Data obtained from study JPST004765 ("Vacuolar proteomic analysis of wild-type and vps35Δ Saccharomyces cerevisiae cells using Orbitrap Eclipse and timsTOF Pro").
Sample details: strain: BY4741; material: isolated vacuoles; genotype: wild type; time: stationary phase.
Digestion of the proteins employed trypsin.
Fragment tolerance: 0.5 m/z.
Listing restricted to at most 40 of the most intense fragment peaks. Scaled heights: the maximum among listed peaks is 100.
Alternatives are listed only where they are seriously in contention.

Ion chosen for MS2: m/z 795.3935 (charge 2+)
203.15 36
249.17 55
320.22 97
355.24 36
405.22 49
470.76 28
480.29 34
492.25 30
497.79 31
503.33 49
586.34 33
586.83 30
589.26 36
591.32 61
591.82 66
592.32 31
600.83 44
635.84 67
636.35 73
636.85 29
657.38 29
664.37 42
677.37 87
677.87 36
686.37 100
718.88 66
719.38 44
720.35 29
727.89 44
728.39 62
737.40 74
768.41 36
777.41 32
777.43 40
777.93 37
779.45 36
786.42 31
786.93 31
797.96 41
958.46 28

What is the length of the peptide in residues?
The peptide is 14 residues long.

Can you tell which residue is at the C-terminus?
V (valine).

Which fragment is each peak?
320.22,y3
657.38,y12 2+
405.22,b3
492.25,b4
958.46,b8
589.26,b5-H2O
470.76,b8-H2O 2+
249.17,a2
786.42,prec-H2O 2+

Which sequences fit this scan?
EFQSDLTHQLATTV
Estimated confidence: 99%

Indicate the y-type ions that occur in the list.
y3 and y12.